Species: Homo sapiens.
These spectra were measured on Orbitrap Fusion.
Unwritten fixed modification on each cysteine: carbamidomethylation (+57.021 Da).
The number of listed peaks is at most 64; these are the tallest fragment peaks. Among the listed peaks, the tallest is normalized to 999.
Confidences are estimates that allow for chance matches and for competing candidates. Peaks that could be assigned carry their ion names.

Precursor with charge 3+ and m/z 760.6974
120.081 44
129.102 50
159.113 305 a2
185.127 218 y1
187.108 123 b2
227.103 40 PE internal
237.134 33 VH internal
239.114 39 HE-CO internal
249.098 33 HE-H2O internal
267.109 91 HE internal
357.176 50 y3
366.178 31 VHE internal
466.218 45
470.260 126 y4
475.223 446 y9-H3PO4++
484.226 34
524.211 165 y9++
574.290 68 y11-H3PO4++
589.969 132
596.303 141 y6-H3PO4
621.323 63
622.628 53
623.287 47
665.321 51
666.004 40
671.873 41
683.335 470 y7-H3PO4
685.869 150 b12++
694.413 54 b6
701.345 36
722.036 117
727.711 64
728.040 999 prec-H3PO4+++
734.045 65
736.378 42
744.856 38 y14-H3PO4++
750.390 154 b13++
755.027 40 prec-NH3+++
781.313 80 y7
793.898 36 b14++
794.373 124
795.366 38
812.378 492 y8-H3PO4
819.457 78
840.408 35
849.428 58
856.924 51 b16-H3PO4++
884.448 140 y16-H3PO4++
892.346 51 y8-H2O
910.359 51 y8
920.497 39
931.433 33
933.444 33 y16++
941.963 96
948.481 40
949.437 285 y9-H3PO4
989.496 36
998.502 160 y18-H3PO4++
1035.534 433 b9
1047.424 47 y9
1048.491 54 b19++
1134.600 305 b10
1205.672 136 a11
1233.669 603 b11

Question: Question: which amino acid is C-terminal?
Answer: R = arginine.

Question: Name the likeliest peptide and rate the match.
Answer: SVIDLR(+10)PEDVVHESGS(ph)LGDR(+10) (0.98)

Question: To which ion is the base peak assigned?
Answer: That peak, m/z 728.040, is prec-H3PO4+++: the whole peptide after loss of phosphoric acid.

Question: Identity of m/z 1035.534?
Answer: The peak at m/z 1035.534 comes from b9, that is, the first 9 residues (SVIDLRPED), charge 1+.